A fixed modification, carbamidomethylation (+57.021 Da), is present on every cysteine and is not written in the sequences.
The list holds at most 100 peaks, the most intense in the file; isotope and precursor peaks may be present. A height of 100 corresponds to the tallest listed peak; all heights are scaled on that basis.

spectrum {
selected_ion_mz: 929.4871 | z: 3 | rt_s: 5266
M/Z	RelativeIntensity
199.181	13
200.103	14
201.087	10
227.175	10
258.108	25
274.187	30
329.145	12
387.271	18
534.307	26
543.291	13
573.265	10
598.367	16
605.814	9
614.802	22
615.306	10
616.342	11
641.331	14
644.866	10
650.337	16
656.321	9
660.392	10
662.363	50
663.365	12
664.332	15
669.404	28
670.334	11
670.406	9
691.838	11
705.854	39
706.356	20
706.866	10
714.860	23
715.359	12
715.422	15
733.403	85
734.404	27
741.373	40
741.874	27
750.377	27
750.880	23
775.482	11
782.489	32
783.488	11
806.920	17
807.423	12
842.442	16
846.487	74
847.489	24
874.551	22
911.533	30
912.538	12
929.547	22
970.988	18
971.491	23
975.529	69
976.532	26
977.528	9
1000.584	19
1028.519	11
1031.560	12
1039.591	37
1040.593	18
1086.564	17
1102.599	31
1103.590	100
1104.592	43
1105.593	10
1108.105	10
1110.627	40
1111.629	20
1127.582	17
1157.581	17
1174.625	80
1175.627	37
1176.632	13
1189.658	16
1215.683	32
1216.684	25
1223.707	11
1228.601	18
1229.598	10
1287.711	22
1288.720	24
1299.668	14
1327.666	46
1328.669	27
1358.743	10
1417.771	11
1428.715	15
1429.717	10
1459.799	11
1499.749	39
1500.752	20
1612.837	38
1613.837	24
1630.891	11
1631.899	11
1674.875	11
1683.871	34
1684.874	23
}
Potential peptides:
  AEGPAFEALRDAVTALAQELAQM(ox)IVR, 0.99
Chemical formula: C121H200N34O39S | Theoretical neutral mass: 2785.4433 Da | Mass error: -1.4 ppm | Matched intensity: 81% | Protein's organism: Cupriavidus necator | Measured neutral mass: 2785.439 Da | Order not shown by the fragments: A1-E2, P4-F6, E7-A12, V25-R26
Peak identities: 200.103 int. AQ, 201.087 b2, 258.108 b3, 274.187 y2, 329.145 int. AQE, 387.271 y3, 534.307 y4, 543.291 y9-H2O 2+, 573.265 b6, 598.367 y5-CH4SO, 614.802 b12 2+, 615.306 b12 2+ isotope, 662.363 y5, 663.365 y5 isotope, 664.332 b13 2+, 669.404 y6-CH4SO, 670.406 y6-CH4SO isotope, 705.854 b14-H2O 2+, 706.356 b14-H2O 2+ isotope, 714.860 b14 2+, 715.359 b14 2+ isotope, 733.403 y6, 734.404 y6 isotope, 741.373 b15-H2O 2+, 741.874 b15-H2O 2+ isotope, 750.377 b15 2+, 750.880 b15 2+ isotope, 782.489 y7-CH4SO, 783.488 y7-CH4SO isotope, 806.920 b16 2+, 807.423 b16 2+ isotope, 842.442 b17 2+, 846.487 y7, 847.489 y7 isotope, 911.533 y8-CH4SO, 912.538 y8-CH4SO isotope, 970.988 b19 2+, 971.491 b19 2+ isotope, 975.529 y8, 976.532 y8 isotope, 977.528 y8 2nd isotope, 1039.591 y9-CH4SO, 1040.593 y9-CH4SO isotope, 1086.564 y9-NH3, 1103.590 y9, 1104.592 y9 isotope, 1105.593 y9 2nd isotope, 1110.627 y10-CH4SO, 1111.629 y10-CH4SO isotope, 1174.625 y10, 1175.627 y10 isotope, 1176.632 y10 2nd isotope, 1223.707 y11-CH4SO, 1228.601 b12, 1229.598 b12 isotope, 1287.711 y11, 1288.720 y11 isotope, 1299.668 a13, 1327.666 b13, 1328.669 b13 isotope, 1358.743 y12, 1428.715 b14, 1429.717 b14 isotope, 1459.799 y13, 1499.749 b15, 1500.752 b15 isotope, 1612.837 b16, 1613.837 b16 isotope, 1683.871 b17, 1684.874 b17 isotope

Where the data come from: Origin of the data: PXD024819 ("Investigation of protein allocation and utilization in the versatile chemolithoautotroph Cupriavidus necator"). The sample comes from Cupriavidus necator H16. Digested with trypsin. Recorded with HCD fragmentation (instrument: Q Exactive HF).